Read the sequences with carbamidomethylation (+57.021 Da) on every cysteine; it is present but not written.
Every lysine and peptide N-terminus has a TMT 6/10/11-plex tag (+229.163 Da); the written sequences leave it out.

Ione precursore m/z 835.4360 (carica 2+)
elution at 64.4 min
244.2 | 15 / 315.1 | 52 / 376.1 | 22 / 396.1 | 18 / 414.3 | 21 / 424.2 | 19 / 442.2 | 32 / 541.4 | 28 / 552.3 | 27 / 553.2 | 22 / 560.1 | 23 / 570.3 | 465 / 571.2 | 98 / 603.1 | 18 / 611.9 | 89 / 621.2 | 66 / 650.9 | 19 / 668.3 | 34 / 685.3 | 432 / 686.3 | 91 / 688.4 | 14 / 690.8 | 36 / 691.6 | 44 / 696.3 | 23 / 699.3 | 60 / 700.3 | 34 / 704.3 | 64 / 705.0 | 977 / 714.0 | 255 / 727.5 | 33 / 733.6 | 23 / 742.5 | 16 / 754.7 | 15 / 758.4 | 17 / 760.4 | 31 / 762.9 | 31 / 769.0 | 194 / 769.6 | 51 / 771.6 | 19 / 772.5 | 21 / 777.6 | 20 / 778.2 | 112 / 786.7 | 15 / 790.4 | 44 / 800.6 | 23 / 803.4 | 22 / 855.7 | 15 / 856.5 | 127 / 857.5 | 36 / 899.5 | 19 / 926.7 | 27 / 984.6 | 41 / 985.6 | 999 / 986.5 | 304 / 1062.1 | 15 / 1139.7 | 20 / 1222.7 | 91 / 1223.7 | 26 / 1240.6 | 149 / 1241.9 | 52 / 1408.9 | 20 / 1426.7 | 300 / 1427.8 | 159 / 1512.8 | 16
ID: IVVDAEEPGTWQP
Probability: 0.99
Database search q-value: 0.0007; Taxon: Pelagomonas calceolata; Residues whose order the peaks leave open: I1-V2, D4-A5, P8-G9, Q12-P13
Fragment ions:
244.2  y2 +QP
685.3  y6
442.2  b2 +IV
541.4  b3 +V
727.5  b5 +DA
856.5  b6 +E
985.6  b7 +E
1139.7  b9 +PG
1240.6  b10 +T
1426.7  b11 +W
570.3  y5-H2O
668.3  y6-NH3
1222.7  b10-H2O
315.1  a1
414.3  a2
686.3  y6 13C
857.5  b6 13C
986.5  b7 13C
1223.7  b10-H2O 13C
1427.8  b11 13C

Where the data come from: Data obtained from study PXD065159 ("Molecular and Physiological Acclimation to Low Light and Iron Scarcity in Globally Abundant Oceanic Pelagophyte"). Organism of origin: Pelagomonas calceolata. Conditions of this sample: strain: CCMP1756; material: cells; medium: Aquil synthetic seawater; mixed conditions: iron replete, deplete and resupply at high and low light, day and night, plus pooled reference; fraction: 3. enzyme=trypsin. Setup: LTQ Orbitrap Velos, CID. The fragment scans are low resolution (about ±0.5 m/z).